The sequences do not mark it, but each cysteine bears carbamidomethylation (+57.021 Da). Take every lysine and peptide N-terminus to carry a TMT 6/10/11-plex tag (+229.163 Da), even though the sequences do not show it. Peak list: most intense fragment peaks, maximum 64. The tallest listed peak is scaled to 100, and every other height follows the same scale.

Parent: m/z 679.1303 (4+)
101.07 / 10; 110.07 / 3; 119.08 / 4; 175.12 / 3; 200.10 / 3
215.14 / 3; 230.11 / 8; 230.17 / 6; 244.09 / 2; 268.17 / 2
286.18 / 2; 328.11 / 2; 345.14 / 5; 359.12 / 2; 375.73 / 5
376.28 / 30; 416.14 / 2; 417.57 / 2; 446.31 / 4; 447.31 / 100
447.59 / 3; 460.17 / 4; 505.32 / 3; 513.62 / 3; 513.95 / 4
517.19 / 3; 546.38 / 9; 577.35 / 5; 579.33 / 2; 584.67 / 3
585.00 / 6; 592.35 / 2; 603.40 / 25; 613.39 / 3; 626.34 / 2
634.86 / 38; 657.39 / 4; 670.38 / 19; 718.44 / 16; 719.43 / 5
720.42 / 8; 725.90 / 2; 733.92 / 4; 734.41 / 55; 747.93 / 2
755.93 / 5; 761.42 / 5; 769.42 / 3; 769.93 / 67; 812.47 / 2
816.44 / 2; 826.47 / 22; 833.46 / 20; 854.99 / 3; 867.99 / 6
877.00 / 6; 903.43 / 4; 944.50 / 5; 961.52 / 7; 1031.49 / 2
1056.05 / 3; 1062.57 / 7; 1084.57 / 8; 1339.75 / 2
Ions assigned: y2 at 447.31, b13(2+) at 769.93, b12(2+) at 734.41, b10(2+) at 634.86, y1 at 376.28, y4 at 603.40, b14(2+) at 826.47, y6 at 833.46, b11(2+) at 670.38, immonium Q at 101.07, y3 at 546.38, internal-TQ at 230.11, b19(2+) at 1084.57, y8 at 1062.57, y7 at 961.52, cleaved tag at 230.17, b15(2+) at 877.00, b15-H2O(2+) at 867.99, b9(2+) at 577.35, internal-TQD at 345.14, b13-NH3(2+) at 761.42, y7-NH3 at 944.50, internal-TQDD at 460.17, b18(2+) at 1056.05, internal-AQ at 200.10, b7(2+) at 505.32, internal-LT at 215.14, internal-QD at 244.09, internal-QDD at 359.12, b12-NH3(2+) at 725.90, internal-ALT-H2O at 268.17, b11 at 1339.75, internal-ALT at 286.18, internal-QDDG at 416.14
Best match: RVPVVTQGSDAQALTQDDGVAK
Estimated confidence: secure
Alternative assignments: -
PTMs: only the fixed ones | Calculated monoisotopic mass: 2712.4812 Da | Explained intensity: 81% | Taxon: Rattus norvegicus | Observed mass: 2712.492 Da

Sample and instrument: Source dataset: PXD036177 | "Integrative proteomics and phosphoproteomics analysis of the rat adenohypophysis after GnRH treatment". The sample material stems from Rattus norvegicus. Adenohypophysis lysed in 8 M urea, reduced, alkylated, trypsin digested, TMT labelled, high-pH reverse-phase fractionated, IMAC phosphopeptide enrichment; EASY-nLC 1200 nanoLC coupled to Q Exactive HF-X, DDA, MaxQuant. Cleavage enzyme: trypsin. Which fragmentation method? HCD.